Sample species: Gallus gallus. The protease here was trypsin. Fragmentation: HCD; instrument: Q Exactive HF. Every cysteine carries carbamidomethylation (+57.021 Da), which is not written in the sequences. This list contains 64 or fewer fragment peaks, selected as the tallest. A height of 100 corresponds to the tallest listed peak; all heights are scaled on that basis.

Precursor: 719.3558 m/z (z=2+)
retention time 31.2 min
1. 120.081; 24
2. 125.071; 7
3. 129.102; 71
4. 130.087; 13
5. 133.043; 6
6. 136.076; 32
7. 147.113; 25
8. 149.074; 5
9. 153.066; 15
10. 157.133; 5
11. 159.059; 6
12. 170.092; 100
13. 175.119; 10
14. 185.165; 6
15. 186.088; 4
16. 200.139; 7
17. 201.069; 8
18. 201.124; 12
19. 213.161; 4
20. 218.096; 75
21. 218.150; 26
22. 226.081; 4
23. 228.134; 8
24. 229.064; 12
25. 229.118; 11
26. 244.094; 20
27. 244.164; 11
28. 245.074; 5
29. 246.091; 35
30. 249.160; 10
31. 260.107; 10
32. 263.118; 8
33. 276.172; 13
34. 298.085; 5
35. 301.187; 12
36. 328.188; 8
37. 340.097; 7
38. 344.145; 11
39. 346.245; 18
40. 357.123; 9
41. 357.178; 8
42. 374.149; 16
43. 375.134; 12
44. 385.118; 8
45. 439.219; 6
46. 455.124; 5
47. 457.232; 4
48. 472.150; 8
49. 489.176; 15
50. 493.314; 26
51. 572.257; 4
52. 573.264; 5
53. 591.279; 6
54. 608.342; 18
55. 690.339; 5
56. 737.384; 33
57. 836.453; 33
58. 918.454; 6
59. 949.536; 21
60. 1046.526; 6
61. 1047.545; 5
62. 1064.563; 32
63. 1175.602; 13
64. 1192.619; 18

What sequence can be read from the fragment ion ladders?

The precursor has m/z 719.3558 and charge 2+, which gives a neutral mass of 1436.697 Da.

y ladder as read from the C-terminus, with water plus a proton (19.018) as the base:
y1 147.113: +128.095 = K
y2 218.150: +71.037 = A
y3 346.245: +128.095 = K
y4 493.314: +147.069 = F
y5 608.342: +115.028 = D
y6 737.384: +129.042 = E
y7 836.453: +99.069 = V
y8 949.536: +113.083 = L/I
y9 1064.563: +115.027 = D
y10 1192.619: +128.056 = Q
What is left from the last y ion to MH+: 245.09 = perhaps M + N (order unknown)

b ions in order from the N-terminus, measured from a proton (1.007):
b2 246.091: +245.084 = perhaps M + N (order unknown)
b3 374.149: +128.058 = Q
b4 489.176: +115.027 = D

What the steps support is (245.084 Da)QDLVEDFKAK; they leave the rest open. I and L are not distinguished.

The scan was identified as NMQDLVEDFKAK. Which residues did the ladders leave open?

The gap of 245.084 is NM, calculated 245.083.
Its calculated mass is 1436.697 Da, and the precursor gives 1436.697.

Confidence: firm, 99%
Peak annotations: immonium F = 120.08, y1-18 = 129.10, y1-17 = 130.09, y1 = 147.11, LV-28 internal = 185.17, y2-18 = 200.14, y2-17 = 201.12, LV internal = 213.16, a2 = 218.10, y2 = 218.15, b2-17 = 229.06, DL internal = 229.12, QD internal = 244.09, b2 = 246.09, MQ internal = 260.11, FK internal = 276.17, DLV internal = 328.19, VED internal = 344.15, y3 = 346.25, b3-17 = 357.12, QDL internal = 357.18, b3 = 374.15, MQD internal = 375.13, DLVE internal = 457.23, b4-17 = 472.15, b4 = 489.18, y4 = 493.31, y5 = 608.34, y6 = 737.38, y7 = 836.45, y8 = 949.54, y9-17 = 1047.55, y9 = 1064.56, y10-17 = 1175.60, y10 = 1192.62